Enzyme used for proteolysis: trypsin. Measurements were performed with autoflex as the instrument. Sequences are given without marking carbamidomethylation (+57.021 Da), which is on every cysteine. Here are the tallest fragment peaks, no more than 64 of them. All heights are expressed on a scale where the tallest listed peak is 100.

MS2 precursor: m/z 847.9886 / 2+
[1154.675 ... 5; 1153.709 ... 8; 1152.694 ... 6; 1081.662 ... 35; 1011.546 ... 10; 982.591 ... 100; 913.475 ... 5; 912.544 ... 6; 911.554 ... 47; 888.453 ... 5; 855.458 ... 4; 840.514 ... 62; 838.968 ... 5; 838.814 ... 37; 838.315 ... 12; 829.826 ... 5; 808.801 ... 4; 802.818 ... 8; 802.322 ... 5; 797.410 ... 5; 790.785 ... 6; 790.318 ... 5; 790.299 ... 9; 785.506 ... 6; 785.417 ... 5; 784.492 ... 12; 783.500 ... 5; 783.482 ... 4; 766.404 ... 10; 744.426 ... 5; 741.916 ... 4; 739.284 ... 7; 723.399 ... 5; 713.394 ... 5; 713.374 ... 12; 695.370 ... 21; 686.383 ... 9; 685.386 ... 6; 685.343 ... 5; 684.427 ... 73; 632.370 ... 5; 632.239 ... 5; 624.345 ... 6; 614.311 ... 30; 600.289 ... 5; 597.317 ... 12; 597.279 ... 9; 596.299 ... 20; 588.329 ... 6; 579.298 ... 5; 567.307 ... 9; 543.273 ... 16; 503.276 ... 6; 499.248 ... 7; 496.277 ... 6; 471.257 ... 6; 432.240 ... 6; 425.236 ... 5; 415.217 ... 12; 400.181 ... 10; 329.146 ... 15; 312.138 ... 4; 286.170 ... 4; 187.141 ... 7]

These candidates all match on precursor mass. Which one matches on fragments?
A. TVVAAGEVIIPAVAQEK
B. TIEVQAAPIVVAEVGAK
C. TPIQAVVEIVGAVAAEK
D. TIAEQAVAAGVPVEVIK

Best fit: D

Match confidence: 99%
Fragment matches:
187.141 a2
329.146 int AEQ
400.181 int AEQA
415.217 b4
425.236 int VPVE
543.273 b5
596.299 b6-H2O
597.279 b6-NH3
614.311 b6
632.370 y13-NH3²⁺
684.427 y6
685.386 a7
695.370 b7-H2O
713.374 b7
766.404 b8-H2O
783.500 y7
838.968 parent-H2O²⁺
840.514 y8
855.458 b9
911.554 y9
982.591 y10
1011.546 b11
1081.662 y11
1152.694 y12